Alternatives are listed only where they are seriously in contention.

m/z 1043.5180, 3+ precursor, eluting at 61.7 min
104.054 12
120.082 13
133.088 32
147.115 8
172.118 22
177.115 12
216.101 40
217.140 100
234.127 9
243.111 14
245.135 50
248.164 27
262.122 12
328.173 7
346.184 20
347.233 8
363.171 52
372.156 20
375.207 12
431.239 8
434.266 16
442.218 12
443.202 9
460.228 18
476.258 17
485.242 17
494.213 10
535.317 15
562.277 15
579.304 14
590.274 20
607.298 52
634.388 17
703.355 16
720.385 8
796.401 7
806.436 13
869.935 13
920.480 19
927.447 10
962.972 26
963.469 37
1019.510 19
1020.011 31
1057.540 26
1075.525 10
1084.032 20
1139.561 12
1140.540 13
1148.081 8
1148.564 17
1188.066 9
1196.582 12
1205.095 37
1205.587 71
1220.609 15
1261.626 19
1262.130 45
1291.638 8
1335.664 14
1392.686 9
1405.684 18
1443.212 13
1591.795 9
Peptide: MITNFINQEIADFSVNAYHNGDVTSVTK (very strong)
Calculated monoisotopic mass: 3127.4921 Da
Mass error: +12.8 ppm
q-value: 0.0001
Measured neutral mass: 3127.532 Da
Order taken from the database: M1-I2, N7-Q8, S14-V15
Interpreted peaks: a2 (217.140); y22^2 isotope (1205.587); int TNF (363.171); b5 (607.298); b2 (245.135); y23^2 isotope (1262.130); int TN (216.101); y22^2 (1205.095); y18^2 isotope (963.469); y19^2 isotope (1020.011); y2 (248.164); y10 (1057.540); y18^2 (962.972); b3 (346.184); y20^2 (1084.032); int NQE (372.156); b5-17 (590.274); y23^2 (1261.626); y19^2 (1019.510); y9 (920.480); y13 (1405.684); b4 (460.228); y6 (634.388); int INQE (485.242); int ITNF (476.258); y4 (434.266); b6-17 (703.355); y5 (535.317); y11 (1220.609); a5 (579.304); int NQ (243.111); immonium F (120.082); y8 (806.436); y16^2 (869.935); y7^2 (375.207); int NF (262.122); immonium M (104.054); y22-17^2 (1196.582); b4-18 (442.218); y17^2 (927.447); y20-17^2 (1075.525); y15 (1591.795); b4-17 (443.202); int NF-28 (234.127); y12 (1291.638); y1 (147.115); y3 (347.233); b6 (720.385); b3-18 (328.173); y15^2 (796.401)

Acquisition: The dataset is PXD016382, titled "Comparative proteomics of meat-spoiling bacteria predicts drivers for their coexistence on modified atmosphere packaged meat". Sample details: material: bacterial cells; medium: meat simulation medium; time: exponential growth phase. Cleavage enzyme: trypsin. Acquisition details: instrument Q Exactive HF-X, fragmentation HCD.